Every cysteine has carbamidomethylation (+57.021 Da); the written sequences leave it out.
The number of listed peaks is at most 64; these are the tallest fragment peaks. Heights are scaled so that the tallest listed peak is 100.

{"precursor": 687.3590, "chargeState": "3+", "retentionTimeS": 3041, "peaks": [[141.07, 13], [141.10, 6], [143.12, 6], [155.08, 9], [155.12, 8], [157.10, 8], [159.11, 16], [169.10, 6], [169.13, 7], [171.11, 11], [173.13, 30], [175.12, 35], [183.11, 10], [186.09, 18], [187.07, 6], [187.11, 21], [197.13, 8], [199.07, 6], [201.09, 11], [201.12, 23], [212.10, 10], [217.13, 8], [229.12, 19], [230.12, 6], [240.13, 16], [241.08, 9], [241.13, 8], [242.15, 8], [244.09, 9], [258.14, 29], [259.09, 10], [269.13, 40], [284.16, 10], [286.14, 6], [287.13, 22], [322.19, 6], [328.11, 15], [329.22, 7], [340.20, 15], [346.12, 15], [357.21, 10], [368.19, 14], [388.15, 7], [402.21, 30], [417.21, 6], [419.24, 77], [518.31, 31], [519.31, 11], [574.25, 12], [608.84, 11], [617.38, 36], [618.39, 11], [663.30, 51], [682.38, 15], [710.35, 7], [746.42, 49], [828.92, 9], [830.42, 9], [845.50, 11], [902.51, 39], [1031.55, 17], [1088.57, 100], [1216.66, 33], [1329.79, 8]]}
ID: GGATVEESLKGEGVEVVPFR (very high, 99%)
Monoisotopic mass: 2059.0586 Da; Precursor mass error: -1.7 ppm; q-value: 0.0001; From protein: dihydroorotase (MMYC01_203165, A0A175VXH7); Protein positions: 331-350; Organism: Madurella mycetomatis; Measured neutral mass: 2059.055 Da
Peaks accounted for: y10 1088.57, y3 419.24, y6 746.42, b4-18 269.13, y8 902.51, y5 617.38, y1 175.12, y11 1216.66, y4 518.31, int TV-28 173.13, y3-17 402.21, int TV 201.12, b4 287.13, int VE 229.12, b3 186.09, y9 1031.55, int EES-18 328.11, int EES 346.12, b5-18 368.19, y11(2+) 608.84, int EE 259.09, int GAT-18 212.10, int TV-18 183.11, int EE-18 241.08, int GEG 244.09, int VP 197.13, int GV 157.10, int VP-28 169.13, int SLK 329.22, int EGV 286.14, int GE 187.07, y2 322.19, int GAT 230.12

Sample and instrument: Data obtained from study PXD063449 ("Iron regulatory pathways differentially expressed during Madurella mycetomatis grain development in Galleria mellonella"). Species: Madurella mycetomatis. Madurella mycetomatis grain formation was studied in a Galleria mellonella larval infection model by transcriptomics. Recorded for this sample: strain: MM55; material: mycelia; treatment: iron limitation; time: 7 days; medium: iron-deplete yeast nitrogen base with glucose and glutamine, pH 6.5; extract: SDS lysate, FASP tryptic digest. Cleaved with trypsin. MS2 spectra: HCD, acquired on Q Exactive.